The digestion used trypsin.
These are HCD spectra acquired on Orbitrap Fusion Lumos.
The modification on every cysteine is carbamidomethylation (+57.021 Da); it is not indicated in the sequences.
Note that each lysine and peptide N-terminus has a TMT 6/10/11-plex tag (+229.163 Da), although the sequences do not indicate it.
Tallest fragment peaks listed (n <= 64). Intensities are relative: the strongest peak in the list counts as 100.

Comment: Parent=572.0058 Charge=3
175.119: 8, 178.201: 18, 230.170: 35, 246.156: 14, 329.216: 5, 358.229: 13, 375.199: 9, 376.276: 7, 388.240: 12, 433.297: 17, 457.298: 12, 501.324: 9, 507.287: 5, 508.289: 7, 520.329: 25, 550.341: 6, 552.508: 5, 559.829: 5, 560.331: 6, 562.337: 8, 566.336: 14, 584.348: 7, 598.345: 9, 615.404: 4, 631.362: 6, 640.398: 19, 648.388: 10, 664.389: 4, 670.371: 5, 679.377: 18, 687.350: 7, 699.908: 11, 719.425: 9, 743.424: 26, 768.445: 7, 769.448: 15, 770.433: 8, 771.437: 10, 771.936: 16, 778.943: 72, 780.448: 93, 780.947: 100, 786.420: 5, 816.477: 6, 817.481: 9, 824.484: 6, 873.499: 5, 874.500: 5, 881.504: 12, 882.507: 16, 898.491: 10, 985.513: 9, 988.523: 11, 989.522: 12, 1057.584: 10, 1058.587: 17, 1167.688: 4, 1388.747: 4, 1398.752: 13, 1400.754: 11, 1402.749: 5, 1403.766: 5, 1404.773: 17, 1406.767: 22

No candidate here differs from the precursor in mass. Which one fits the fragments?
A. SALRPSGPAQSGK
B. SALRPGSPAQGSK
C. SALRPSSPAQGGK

(A)

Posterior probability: 99%
Identified fragments:
376.276,y(1)
433.297,y(2)
520.329,y(3)
648.388,y(4)
719.425,y(5)
816.477,y(6)
873.499,y(7)
1057.584,y(9)
388.240,b(2)
501.324,b(3)
329.216,b(4)(2+)
631.362,y(4)-NH3
598.345,y(10)-H2O(2+)
640.398,b(4)-NH3
824.484,b(6)-NH3
881.504,b(7)-NH3
230.170,whole tag
874.500,y(7) M+1